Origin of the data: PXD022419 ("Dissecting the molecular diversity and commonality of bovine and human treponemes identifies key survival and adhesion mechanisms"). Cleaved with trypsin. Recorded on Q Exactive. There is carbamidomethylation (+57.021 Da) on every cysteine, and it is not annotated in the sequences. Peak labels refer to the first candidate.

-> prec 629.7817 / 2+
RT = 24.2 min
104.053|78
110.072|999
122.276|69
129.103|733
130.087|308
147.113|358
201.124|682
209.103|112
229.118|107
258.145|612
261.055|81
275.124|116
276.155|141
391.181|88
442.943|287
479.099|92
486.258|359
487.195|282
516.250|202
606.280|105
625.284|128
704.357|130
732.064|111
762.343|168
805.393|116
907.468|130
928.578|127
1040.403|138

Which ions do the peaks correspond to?
147.113 (y1+), 276.155 (y2+), 391.181 (y3+), 625.284 (y5+), 762.343 (y6+), 229.118 (b2+), 129.103 (y1-H2O+), 130.087 (y1-NH3+), 258.145 (y2-H2O+), 201.124 (a2+), 209.103 (internal HA), 275.124 (internal HH), 487.195 (internal HAYD), 104.053 (immonium M), 110.072 (immonium H)

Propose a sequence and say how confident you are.
DIMHHAYDEK
ID confidence: 99%